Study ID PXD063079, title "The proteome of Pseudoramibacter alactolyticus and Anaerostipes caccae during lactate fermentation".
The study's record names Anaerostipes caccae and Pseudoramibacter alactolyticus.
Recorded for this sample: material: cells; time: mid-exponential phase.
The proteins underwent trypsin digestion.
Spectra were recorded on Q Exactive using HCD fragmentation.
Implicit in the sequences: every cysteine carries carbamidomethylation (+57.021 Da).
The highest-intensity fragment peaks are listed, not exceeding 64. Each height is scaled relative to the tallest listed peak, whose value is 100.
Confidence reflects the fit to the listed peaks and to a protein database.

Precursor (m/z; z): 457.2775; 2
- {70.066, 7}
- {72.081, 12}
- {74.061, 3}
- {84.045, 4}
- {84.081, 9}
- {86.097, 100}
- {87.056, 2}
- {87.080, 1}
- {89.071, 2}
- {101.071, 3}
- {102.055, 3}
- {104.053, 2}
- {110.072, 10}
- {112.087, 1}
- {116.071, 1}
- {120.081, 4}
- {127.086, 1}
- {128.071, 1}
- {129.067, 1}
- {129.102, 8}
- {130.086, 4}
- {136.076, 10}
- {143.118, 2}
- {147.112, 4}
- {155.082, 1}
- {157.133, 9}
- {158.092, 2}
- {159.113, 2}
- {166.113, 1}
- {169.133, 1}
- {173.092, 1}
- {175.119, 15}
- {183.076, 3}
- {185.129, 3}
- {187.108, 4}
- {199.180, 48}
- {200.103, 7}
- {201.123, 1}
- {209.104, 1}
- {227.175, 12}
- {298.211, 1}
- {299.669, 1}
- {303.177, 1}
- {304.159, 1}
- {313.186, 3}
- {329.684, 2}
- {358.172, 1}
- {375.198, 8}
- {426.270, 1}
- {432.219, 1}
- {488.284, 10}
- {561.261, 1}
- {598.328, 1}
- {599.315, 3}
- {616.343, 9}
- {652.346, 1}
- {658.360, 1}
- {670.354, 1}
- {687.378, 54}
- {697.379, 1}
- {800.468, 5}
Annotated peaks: 175.119 [y_1]; 304.159 [y_2]; 375.198 [y_3]; 488.284 [y_4]; 616.343 [y_5]; 687.378 [y_6]; 800.468 [y_7]; 227.175 [b_2]; 298.211 [b_3]; 426.270 [b_4]; 158.092 [y_1-NH3]; 358.172 [y_3-NH3]; 598.328 [y_5-H2O]; 599.315 [y_5-NH3]; 299.669 [y_5-H2O 2+]; 670.354 [y_6-NH3]; 199.180 [a_2]; 157.133 [IA-CO internal]; 185.129 [IA internal]; 200.103 [AQ internal]; 313.186 [IAQ internal]; 84.045 [imm E-H2O]; 86.097 [imm L/I]; 101.071 [imm Q]; 102.055 [imm E]; 112.087 [imm R-NH3]
Peptide: LIAQIAER
How sure: 99%
Modifications: none; Formula: C40H72N12O12; Monoisotopic mass: 912.5393 Da; Precursor error: +1.3 ppm; Intensity explained: 74%; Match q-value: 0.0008; Source protein: Ethanolamine utilization protein (HMP0721_1626, E6MI93)